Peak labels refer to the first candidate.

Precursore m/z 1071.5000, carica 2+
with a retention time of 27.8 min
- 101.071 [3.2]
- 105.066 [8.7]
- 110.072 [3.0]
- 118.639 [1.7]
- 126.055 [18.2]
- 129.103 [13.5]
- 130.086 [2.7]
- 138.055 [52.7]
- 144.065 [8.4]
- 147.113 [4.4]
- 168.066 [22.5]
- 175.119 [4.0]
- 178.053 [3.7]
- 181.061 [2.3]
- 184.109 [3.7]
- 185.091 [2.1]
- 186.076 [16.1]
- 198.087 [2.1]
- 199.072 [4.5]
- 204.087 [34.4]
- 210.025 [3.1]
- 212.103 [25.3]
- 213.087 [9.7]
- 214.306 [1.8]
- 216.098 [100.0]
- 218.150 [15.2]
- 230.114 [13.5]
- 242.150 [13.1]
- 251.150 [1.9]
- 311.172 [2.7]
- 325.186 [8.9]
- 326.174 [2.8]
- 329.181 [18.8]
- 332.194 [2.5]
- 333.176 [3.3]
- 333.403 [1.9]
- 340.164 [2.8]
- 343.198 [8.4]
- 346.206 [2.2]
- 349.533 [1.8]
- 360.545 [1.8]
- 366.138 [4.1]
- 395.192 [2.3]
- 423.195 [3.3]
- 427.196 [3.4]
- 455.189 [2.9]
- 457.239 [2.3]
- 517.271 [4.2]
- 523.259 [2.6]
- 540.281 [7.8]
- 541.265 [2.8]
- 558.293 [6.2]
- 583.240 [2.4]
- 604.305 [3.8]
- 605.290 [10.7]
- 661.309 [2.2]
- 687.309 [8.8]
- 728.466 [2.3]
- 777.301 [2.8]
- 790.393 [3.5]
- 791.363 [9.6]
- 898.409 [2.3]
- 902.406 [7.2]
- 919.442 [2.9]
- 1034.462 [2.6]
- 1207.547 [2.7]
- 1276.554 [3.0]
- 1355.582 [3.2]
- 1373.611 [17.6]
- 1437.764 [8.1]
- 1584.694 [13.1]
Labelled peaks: {"147.11": "y1", "218.15": "y2", "333.18": "y3", "605.29": "y6", "791.36": "y7", "919.44": "y8", "1034.46": "y9", "1276.55": "y11", "1373.61": "y12", "687.31": "y12(2+)", "1584.69": "y14", "216.10": "b2", "329.18": "b3", "457.24": "b4", "558.29": "b5", "129.10": "y1-H2O", "130.09": "y1-NH3", "902.41": "y8-NH3", "1355.58": "y12-H2O", "898.41": "y16-H2O(2+)", "198.09": "b2-H2O", "199.07": "b2-NH3", "311.17": "b3-H2O", "540.28": "b5-H2O", "541.27": "b5-NH3", "184.11": "internal PN-CO", "212.10": "internal PN", "230.11": "internal QT", "242.15": "internal QI", "325.19": "internal IQT-H2O", "340.16": "internal PNQ", "343.20": "internal IQT", "455.19": "internal PNQD", "101.07": "imm(Q)"}
Peptide candidates:
1. SQIQTPNPNQDQWSGQN[Deamidated]AK (moderate)
2. SQIQTPNPNQDQ[Deamidated]WSGQNAK (very low)
3. SQIQTPNPNQDQWSGQ[Deamidated]NAK (very low)
Protein: Semenogelin-2 (SEMG2, Q02383)
Location: 506-524
Species: Homo sapiens
Neutral mass: 2140.985 Da

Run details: Sample from Homo sapiens. Recorded for this sample: material: ejaculated spermatozoa. Digestion of the proteins employed trypsin. Fragmentation technique: HCD.